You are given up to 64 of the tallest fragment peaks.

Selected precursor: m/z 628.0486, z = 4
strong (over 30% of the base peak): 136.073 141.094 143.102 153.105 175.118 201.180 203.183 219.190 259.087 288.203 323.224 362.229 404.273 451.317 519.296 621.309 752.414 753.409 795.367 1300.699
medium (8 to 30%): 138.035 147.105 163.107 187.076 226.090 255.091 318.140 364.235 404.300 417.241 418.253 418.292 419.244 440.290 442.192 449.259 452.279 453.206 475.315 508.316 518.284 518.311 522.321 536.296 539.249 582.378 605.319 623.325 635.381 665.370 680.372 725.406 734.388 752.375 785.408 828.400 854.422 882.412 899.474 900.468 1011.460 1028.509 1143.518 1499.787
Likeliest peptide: [+304.2054]-GSSSGDSEQNIDEFSFTELR (very strong)
Calculated mass: 2508.1559 Da
Observed mass: 2508.165 Da
Peak assignments: y1 at 175.118; y2 at 288.203; y3 at 417.241; y4 at 518.284; y5 at 665.370; y7 at 899.474; y8 at 1028.509; y9 at 1143.518; b1 at 362.229; b2 at 449.259; b3 at 536.296; b4 at 623.325; b6 at 795.367; b7 at 882.412; b8 at 1011.460; y6-H2O at 734.388; b4-H2O at 605.319

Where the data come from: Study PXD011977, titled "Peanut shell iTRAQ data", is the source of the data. Sampled organism(s): Arachis hypogaea. Recorded for this sample: run type: fraction series; material: shell; extract: high-pH reversed-phase peptide fraction; itraq channels: mixed treatment conditions. Enzyme: trypsin. Which instrument? TripleTOF 5600.